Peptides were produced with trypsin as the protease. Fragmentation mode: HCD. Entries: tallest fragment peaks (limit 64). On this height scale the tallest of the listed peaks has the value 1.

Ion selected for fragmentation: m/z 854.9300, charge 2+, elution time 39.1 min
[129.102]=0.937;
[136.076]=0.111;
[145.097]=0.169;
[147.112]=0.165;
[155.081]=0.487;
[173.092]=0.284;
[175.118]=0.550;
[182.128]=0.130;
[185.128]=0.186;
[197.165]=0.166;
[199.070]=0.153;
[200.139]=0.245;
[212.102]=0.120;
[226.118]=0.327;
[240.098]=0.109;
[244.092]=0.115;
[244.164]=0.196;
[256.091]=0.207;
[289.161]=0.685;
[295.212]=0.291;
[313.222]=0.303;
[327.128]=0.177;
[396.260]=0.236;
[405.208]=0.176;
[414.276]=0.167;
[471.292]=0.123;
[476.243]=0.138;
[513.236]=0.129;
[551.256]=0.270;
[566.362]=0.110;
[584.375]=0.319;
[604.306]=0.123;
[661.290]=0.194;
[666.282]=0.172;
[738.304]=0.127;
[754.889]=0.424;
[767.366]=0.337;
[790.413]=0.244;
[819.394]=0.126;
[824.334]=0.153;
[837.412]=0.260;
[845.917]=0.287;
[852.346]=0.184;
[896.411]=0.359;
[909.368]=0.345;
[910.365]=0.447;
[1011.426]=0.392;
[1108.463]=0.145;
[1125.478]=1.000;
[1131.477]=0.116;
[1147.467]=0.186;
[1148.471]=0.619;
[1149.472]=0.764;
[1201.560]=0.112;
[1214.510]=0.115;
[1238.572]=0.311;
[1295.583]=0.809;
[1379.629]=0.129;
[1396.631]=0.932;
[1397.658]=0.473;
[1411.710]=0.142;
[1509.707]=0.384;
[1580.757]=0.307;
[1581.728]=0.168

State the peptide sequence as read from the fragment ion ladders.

The precursor at m/z 854.9300, charge 2+, has a neutral mass of 1707.845 Da.

y series from the C-terminal end, starting value H2O + H+ (19.018):
y1 175.118: +156.100 = R
y3 405.208: +230.090 = a gap that fits E + T, or M + V (order open)
y4 476.243: +71.035 = A
y5 604.306: +128.063 = Q
y6 767.366: +163.060 = Y
y7 896.411: +129.045 = E
y8 1011.426: +115.015 = D
y9 1125.478: +114.052 = N
y10 1238.572: +113.094 = L/I
y11 1295.583: +57.011 = G
y12 1396.631: +101.048 = T
y13 1509.707: +113.076 = L/I
y14 1580.757: +71.050 = A
Beyond the last y ion, up to the whole peptide (MH+): 128.10 = K

b-ion ladder, read starting at the N-terminus, from a single proton (1.007):
b2 200.139: +199.132 = a gap that fits A + K (order open)
b3 313.222: +113.083 = L/I
b4 414.276: +101.054 = T
b5 471.292: +57.016 = G
b6 584.375: +113.083 = L/I

Sequence with mass gaps: KALTGLNDEYQA<230.090>R. Any L could be I.

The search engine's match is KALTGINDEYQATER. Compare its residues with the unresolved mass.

230.090: TE, 230.090 by calculation
Its calculated mass is 1707.843 Da, and the precursor gives 1707.845.

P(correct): 99%
Annotated peaks: y1 at 175.118, y3 at 405.208, y4 at 476.243, y5 at 604.306, y6 at 767.366, y7 at 896.411, y8 at 1011.426, y9 at 1125.478, y10 at 1238.572, y11 at 1295.583, y12 at 1396.631, y13 at 1509.707, y14 at 1580.757, b2 at 200.139, b3 at 313.222, b4 at 414.276, b5 at 471.292, b6 at 584.375, y9-NH3 at 1108.463, b2-H2O at 182.128, b3-H2O at 295.212, b4-H2O at 396.260, b6-H2O at 566.362, parent-H2O^2 at 845.917, internal AT-CO at 145.097, internal AT-H2O at 155.081, internal AT at 173.092, internal AL at 185.128, Y immonium at 136.076